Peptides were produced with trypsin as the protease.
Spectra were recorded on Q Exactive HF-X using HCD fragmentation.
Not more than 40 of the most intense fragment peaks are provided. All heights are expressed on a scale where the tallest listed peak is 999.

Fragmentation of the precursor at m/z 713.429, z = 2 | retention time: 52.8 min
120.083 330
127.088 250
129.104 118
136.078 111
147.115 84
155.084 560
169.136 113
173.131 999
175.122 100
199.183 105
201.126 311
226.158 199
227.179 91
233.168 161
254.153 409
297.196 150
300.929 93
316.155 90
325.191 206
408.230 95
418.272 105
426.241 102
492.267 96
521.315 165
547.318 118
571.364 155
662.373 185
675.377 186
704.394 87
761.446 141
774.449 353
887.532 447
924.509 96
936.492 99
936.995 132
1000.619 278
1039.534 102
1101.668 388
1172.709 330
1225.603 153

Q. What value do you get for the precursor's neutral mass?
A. 1424.843 Da = 2 × (m/z − 1.00728).

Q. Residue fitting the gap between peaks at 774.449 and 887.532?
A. The observed gap, 113.083, agrees with the residue mass of leucine or isoleucine (L/I), 113.084.

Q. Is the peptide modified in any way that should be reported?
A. No modifications to list.

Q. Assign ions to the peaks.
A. y1 +K (147.115), y4 +GTL (418.272), y5 +E (547.318), y6 +Q (675.377), y7 +V (774.449), y8 +L (887.532), y9 +L (1000.619), y10 +T (1101.668), y11 +A (1172.709), b2 +GP (155.084), b3 +V (254.153), b4 +A (325.191), b5 +T (426.241), y1-H2O (129.104), b5-H2O (408.230), b6-H2O (521.315), a2 (127.088), a3 (226.158), a4 (297.196), internal LL-CO (199.183), internal LL (227.179)

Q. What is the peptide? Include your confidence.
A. GPVATLLVQEGTLK (near certain, 99%)